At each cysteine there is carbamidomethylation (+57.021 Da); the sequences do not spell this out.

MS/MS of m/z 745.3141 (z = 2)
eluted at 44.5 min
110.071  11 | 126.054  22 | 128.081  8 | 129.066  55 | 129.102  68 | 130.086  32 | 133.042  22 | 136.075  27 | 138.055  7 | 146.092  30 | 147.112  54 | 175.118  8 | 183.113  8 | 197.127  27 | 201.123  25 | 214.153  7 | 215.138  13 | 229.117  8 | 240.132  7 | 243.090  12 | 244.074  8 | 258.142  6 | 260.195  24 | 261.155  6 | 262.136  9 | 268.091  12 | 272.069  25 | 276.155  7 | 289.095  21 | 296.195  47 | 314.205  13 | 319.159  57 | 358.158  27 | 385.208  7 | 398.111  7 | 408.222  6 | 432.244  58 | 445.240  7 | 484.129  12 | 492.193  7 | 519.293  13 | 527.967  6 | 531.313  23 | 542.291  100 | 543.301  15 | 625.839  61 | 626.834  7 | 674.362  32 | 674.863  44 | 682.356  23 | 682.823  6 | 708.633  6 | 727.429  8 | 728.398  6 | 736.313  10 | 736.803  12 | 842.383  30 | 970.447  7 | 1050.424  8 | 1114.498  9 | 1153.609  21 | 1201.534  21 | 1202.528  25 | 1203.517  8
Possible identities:
1. QCSGSQCYCVLK (confidence 99%)
Modifications: only the fixed ones | Chemical formula: C59H96N18O21S3 | Calculated monoisotopic mass: 1488.6160 Da | Precursor mass error: -1.5 ppm | Matched intensity: 33% | Bond coverage: 8 of 11 | Observed mass: 1488.614 Da | Residues the ladder does not order: Q1-C2, G4-S5, C9-V10
Ion assignments: 147.112 y1, 260.195 y2, 519.293 y4, 682.356 y5, 842.383 y6, 970.447 y7, 1114.498 y9, 1201.534 y10, 289.095 b2, 129.102 y1-H2O, 130.086 y1-NH3, 272.069 b2-NH3, 736.313 precursor-H2O²⁺, 736.803 precursor-NH3²⁺, 484.129 internal-CYC, 133.042 imm. C(cam), 136.075 imm. Y, 1202.528 y10+i

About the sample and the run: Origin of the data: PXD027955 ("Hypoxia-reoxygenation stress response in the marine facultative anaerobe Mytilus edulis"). Sampled organism(s): Mytilus edulis. Conditions of this sample: material: digestive gland mitochondria; extract: phosphoprotein enrichment; treatment: hypoxia-reoxygenation (10 min anoxia, 15 min reoxygenation). For digestion, trypsin was used. Spectrometer: Q Exactive.